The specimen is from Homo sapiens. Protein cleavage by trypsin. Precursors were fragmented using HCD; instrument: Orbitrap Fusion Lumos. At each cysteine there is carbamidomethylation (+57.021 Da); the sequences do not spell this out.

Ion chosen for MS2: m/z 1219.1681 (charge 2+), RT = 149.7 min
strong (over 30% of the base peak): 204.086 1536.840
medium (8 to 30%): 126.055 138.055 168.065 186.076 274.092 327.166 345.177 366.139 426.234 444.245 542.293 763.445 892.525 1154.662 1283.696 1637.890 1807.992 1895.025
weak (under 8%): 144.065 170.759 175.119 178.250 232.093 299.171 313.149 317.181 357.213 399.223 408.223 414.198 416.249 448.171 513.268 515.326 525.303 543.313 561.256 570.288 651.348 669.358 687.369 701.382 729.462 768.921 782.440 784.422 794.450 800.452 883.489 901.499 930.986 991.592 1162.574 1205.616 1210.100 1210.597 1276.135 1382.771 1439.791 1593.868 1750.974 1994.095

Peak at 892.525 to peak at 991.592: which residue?
Spacing 99.067 -> valine (V), residue mass 99.068.

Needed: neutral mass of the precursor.
The m/z less the proton mass (1.00728), all multiplied by 2, is 2436.322 Da.

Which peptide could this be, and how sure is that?
SGSIVVSGLTPGVEYVYTIQVLR
Match confidence: very strong

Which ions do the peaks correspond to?
1536.840 is y_13 | 1637.890 is y_14 | 444.245 is b_5 | 1895.025 is y_17 | 426.234 is b_5-H2O | 327.166 is b_4-H2O | 345.177 is b_4 | 1807.992 is y_16 | 892.525 is y_7 | 515.326 is y_4 | 1439.791 is y_12 | 416.249 is a_5 | 543.313 is b_6 | 669.358 is b_8-H2O | 1994.095 is y_18 | 901.499 is b_10 | 687.369 is b_8 | 317.181 is a_4 | 1750.974 is y_15 | 525.303 is b_6-H2O | 991.592 is y_8 | 175.119 is y_1 | 232.093 is b_3 | 782.440 is b_9-H2O | 883.489 is b_10-H2O | 800.452 is b_9 | 357.213 is int(GSIV) | 729.462 is y_6 | 1382.771 is y_11 | 768.921 is y_13++

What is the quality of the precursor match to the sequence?
Referenced to the computed m/z of 1219.1705, the error is -2.0 ppm.

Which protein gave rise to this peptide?
Fibronectin (FN1, P02751), residues 1135 to 1157.

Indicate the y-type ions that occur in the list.
y1, y4, y6, y7, y8, y11, y12, y13, y14, y15, y16, y17 and y18.